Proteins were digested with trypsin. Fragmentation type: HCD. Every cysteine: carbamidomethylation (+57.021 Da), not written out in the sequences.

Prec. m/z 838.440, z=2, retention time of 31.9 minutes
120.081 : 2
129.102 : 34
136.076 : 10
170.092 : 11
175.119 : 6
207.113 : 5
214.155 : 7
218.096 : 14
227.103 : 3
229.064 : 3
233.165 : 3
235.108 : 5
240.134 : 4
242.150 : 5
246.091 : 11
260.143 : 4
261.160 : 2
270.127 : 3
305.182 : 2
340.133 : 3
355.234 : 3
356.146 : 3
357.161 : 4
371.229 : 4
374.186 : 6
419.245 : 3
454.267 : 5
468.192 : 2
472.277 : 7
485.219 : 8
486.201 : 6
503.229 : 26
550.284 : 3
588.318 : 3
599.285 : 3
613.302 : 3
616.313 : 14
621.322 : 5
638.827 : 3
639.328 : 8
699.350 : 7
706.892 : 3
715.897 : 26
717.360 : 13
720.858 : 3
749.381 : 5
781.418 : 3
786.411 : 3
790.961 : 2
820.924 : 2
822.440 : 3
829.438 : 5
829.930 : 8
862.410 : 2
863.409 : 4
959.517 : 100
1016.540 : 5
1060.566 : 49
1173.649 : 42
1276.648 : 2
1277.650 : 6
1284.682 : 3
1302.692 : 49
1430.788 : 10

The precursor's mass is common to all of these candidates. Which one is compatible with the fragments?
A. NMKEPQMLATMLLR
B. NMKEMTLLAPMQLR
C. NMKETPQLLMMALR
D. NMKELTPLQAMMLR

NMKELTPLQAMMLR, candidate D. Matched b and y ions per candidate: 9 for A, 9 for B, 10 for C and 17 for D.

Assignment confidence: 99%
Assignments:
* 175.119 = y1
* 214.155 = int. LQ-CO
* 218.096 = a2
* 229.064 = b2-NH3
* 242.150 = int. LQ
* 246.091 = b2
* 260.143 = int. MK
* 357.161 = b3-NH3
* 371.229 = int. KEL
* 374.186 = b3
* 419.245 = y3
* 472.277 = int. KELT
* 485.219 = b4-H2O
* 486.201 = b4-NH3
* 503.229 = b4
* 550.284 = y4
* 588.318 = a5
* 599.285 = b5-NH3
* 616.313 = b5
* 621.322 = y5
* 699.350 = b6-H2O
* 706.892 = y12-H2O^2
* 715.897 = y12^2
* 717.360 = b6
* 749.381 = y6
* 781.418 = y13^2
* 829.438 = parent-H2O^2
* 829.930 = parent-NH3^2
* 959.517 = y8
* 1060.566 = y9
* 1173.649 = y10
* 1284.682 = y11-H2O
* 1302.692 = y11
* 1430.788 = y12